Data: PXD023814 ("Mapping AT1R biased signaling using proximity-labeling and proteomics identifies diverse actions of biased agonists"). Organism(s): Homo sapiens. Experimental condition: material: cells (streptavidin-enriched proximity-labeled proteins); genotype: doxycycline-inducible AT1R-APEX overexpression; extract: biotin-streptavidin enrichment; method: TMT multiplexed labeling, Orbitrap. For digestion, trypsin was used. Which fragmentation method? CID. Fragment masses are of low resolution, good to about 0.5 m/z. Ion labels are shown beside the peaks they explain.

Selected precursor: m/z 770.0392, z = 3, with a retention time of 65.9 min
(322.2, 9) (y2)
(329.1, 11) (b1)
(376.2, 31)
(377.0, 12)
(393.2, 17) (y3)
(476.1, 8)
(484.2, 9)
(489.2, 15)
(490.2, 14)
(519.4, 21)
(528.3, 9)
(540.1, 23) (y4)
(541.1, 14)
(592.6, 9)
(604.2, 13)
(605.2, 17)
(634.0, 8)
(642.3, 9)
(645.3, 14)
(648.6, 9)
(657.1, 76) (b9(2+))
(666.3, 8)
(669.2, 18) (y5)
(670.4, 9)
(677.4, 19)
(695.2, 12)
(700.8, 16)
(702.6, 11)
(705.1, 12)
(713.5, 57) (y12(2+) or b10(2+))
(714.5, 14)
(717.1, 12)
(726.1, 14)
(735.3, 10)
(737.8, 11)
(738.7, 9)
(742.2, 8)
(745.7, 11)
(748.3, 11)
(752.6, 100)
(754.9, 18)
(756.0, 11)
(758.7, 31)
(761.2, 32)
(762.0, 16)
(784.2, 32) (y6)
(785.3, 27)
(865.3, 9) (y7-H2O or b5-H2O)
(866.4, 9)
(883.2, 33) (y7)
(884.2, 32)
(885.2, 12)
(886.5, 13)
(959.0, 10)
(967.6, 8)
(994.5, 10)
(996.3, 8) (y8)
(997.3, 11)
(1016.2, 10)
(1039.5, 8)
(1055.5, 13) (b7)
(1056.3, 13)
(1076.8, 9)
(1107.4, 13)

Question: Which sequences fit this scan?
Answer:
1) (+229.16)-VYFDETAQEIVDEFAM(+15.99)R [high]

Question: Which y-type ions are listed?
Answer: y2, y3, y4, y5, y6, y7 and y8.